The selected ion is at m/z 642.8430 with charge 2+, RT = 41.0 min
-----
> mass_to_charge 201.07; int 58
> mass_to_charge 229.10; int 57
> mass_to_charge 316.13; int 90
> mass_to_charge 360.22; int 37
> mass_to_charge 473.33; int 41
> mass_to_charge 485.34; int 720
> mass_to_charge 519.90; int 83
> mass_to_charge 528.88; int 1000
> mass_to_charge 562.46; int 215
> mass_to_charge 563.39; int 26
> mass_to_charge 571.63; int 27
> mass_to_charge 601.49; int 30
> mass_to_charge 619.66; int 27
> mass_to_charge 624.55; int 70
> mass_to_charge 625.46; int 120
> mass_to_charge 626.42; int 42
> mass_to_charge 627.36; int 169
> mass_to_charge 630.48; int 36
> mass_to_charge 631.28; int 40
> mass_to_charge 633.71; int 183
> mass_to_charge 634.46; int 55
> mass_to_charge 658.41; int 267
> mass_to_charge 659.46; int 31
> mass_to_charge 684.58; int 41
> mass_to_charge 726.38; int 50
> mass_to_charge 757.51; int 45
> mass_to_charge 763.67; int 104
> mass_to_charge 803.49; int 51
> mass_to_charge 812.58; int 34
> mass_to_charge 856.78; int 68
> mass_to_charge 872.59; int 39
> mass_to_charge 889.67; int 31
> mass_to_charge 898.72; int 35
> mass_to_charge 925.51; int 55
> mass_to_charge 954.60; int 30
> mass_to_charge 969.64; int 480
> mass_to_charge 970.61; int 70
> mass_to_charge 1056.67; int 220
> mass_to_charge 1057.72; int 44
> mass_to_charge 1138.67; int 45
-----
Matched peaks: 360.22 (y3), 473.33 (y4), 601.49 (y5), 658.41 (y6), 757.51 (y7), 872.59 (y8), 969.64 (y9), 485.34 (y9++), 1056.67 (y10), 528.88 (y10++), 229.10 (b2), 316.13 (b3), 627.36 (b6), 812.58 (b8), 925.51 (b9), 1138.67 (b11), 519.90 (y10-H2O++), 201.07 (a2), 633.71 (parent-H2O++), 659.46 (y6 13C), 970.61 (y9 13C), 1057.72 (y10 13C)
Putative IDs:
- DISPDVGQINVK: 99%
Mods: none; Chemical formula: C55H93N15O20; Error: -0.5 ppm; Backbone bonds with an ion: 9 of 11; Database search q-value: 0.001

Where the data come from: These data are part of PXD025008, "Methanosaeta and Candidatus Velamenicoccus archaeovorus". Recorded for this sample: run type: fraction series; organism: Methanosaeta and Candidatus Velamenicoccus archaeovorus (enrichment culture); material: cells; medium: methanogenic medium with limonene as carbon source; fraction: gel slice 10. The proteins underwent trypsin digestion. Mass spectrometer: LTQ Orbitrap Velos. Fragmentation method: CID. MS2 resolution: low (0.5 m/z tolerance).